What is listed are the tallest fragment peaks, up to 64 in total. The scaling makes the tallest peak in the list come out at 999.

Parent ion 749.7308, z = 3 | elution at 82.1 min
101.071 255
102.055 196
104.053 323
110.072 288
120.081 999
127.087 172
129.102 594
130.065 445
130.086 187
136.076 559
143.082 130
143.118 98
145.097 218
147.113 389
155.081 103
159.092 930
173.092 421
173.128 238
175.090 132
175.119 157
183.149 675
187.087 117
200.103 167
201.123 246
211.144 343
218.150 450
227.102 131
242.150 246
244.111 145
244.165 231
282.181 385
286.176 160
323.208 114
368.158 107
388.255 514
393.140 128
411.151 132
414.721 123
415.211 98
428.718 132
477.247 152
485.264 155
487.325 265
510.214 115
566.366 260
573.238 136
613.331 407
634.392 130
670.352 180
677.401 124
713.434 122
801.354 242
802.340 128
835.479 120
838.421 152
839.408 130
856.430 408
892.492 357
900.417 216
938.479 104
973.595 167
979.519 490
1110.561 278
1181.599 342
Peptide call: TAIQAQGWPIAMSGSNFVGIAK
Confidence in the match: 0.90
Elemental formula: C101H159N27O29S; Calculated mass: 2246.1518 Da; Error: +8.4 ppm; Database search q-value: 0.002; Cleavage: one end was not made by the enzyme; Residues whose order the peaks leave open: T1-A2, Q4-Q6, P9-I10, G14-N16, G19-I20
Fragment annotation: y1 147.11, y2 218.15, y4 388.26, y5 487.33, y5 2+ 244.17, y6 634.39, y9 892.49, y10 979.52, y11 1110.56, y12 1181.60, b2 173.09, b3 286.18, b6 613.33, b7 670.35, b8 856.43, y1-H2O 129.10, y1-NH3 130.09, y2-NH3 201.12, b2-H2O 155.08, b8-H2O 838.42, b8-NH3 839.41, a2 145.10, int PI-CO 183.15, int QA 200.10, int PI 211.14, int IQ 242.15, int PIA 282.18, Imm-Q 101.07, Imm-M 104.05, Imm-F 120.08, Imm-W 159.09

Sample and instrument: Sample from Drosophila melanogaster. enzyme=trypsin. Tandem mass spectra were obtained on Q Exactive by means of HCD fragmentation.